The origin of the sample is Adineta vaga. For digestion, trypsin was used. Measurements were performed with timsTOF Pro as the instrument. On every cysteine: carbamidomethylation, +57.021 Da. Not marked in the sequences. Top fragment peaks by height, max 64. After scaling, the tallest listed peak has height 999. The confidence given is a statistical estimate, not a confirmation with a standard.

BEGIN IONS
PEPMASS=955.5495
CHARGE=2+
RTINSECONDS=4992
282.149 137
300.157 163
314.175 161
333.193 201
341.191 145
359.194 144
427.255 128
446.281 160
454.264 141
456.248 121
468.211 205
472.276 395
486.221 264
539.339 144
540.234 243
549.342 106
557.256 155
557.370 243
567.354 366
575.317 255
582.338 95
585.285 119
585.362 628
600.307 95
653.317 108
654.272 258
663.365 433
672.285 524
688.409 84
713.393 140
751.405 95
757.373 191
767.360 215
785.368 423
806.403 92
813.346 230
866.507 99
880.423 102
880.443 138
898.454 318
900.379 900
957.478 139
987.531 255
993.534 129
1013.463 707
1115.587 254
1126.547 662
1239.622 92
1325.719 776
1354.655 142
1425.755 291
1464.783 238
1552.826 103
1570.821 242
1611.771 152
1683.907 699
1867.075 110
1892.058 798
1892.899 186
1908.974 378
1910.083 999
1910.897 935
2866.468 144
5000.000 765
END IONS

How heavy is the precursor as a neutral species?
1909.084 Da, calculated as (m/z − 1.00728) × 2.

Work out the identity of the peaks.
333.19 is y2, 446.28 is y3, 575.32 is y4, 688.41 is y5, 987.53 is y8, 1115.59 is y9, 1325.72 is y11, 663.37 is y11²⁺, 1570.82 is y14, 1683.91 is y15, 585.36 is b6, 1552.83 is y14-H2O, 567.35 is b6-H2O, 557.37 is a6, 1910.08 is precursor, 359.19 is internal LSGT, 427.26 is internal ALEL

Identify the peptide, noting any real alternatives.
LILSGTPIQNNALELWK, 99%

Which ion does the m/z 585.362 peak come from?
Ion b6 is the peak at m/z 585.362: the first 6 residues (LILSGT), charge 1+.

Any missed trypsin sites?
Missed sites: 0.

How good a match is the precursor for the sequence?
Error in ppm: +9.0 (calculated m/z 955.5409).

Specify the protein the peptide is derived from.
TATA-binding protein-associated factor 172 (EDS130_LOCUS31756, A0A815F871, Adineta ricciae), residues 1226 to 1242; number of other genes with the same peptide: 9.